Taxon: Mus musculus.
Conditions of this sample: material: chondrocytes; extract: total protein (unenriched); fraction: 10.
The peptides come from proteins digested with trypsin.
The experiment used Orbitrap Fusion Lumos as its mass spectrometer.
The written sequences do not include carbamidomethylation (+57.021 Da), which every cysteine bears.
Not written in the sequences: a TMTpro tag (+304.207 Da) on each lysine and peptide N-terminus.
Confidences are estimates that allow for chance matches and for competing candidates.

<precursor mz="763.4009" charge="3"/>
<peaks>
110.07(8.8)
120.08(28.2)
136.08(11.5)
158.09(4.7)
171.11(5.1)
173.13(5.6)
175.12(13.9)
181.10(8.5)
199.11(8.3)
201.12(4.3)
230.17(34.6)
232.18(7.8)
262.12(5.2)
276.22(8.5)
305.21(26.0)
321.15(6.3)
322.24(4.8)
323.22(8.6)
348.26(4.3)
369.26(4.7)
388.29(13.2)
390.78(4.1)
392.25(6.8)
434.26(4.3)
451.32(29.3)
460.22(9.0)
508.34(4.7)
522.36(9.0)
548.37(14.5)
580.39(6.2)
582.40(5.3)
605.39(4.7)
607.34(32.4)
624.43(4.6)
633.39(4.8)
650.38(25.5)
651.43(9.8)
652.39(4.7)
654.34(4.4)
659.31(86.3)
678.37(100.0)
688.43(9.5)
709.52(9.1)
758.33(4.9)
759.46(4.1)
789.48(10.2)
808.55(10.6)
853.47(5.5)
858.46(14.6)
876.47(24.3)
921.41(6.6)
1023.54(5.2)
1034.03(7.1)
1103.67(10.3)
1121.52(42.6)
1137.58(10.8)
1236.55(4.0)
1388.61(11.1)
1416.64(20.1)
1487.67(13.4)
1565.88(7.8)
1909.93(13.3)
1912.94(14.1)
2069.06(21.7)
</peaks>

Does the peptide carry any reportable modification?
Yes, it bears oxidation on M4.

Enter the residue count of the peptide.
It has 14 residues.

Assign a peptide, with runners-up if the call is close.
KAPM[+15.9949]DSLFDYGTYR [confident]

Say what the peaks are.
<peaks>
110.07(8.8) [n/a]
120.08(28.2) [imm F]
136.08(11.5) [imm Y]
158.09(4.7) [y1-17]
171.11(5.1) [n/a]
173.13(5.6) [n/a]
175.12(13.9) [y1]
181.10(8.5) [n/a]
199.11(8.3) [n/a]
201.12(4.3) [n/a]
230.17(34.6) [n/a]
232.18(7.8) [n/a]
262.12(5.2) [n/a]
276.22(8.5) [n/a]
305.21(26.0) [tag ion]
321.15(6.3) [y2-17]
322.24(4.8) [n/a]
323.22(8.6) [n/a]
348.26(4.3) [n/a]
369.26(4.7) [b1^2]
388.29(13.2) [n/a]
390.78(4.1) [n/a]
392.25(6.8) [n/a]
434.26(4.3) [n/a]
451.32(29.3) [n/a]
460.22(9.0) [n/a]
508.34(4.7) [n/a]
522.36(9.0) [n/a]
548.37(14.5) [n/a]
580.39(6.2) [n/a]
582.40(5.3) [n/a]
605.39(4.7) [n/a]
607.34(32.4) [n/a]
624.43(4.6) [n/a]
633.39(4.8) [n/a]
650.38(25.5) [n/a]
651.43(9.8) [n/a]
652.39(4.7) [n/a]
654.34(4.4) [n/a]
659.31(86.3) [y5]
678.37(100.0) [n/a]
688.43(9.5) [n/a]
709.52(9.1) [a1]
758.33(4.9) [n/a]
759.46(4.1) [n/a]
789.48(10.2) [n/a]
808.55(10.6) [b2]
853.47(5.5) [n/a]
858.46(14.6) [n/a]
876.47(24.3) [n/a]
921.41(6.6) [y7]
1023.54(5.2) [n/a]
1034.03(7.1) [n/a]
1103.67(10.3) [b5-64]
1121.52(42.6) [y9]
1137.58(10.8) [n/a]
1236.55(4.0) [y10]
1388.61(11.1) [n/a]
1416.64(20.1) [y12-64]
1487.67(13.4) [y13-64]
1565.88(7.8) [b9-64]
1909.93(13.3) [n/a]
1912.94(14.1) [n/a]
2069.06(21.7) [n/a]
</peaks>

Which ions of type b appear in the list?
b1 and b2.

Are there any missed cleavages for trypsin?
1, namely after K1.

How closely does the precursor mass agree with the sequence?
Calculation gives m/z 763.4007, hence an error of +0.2 ppm.

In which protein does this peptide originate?
Transient receptor potential cation channel subfamily V member 4 (Trpv4, Q9EPK8), residues 101 to 114.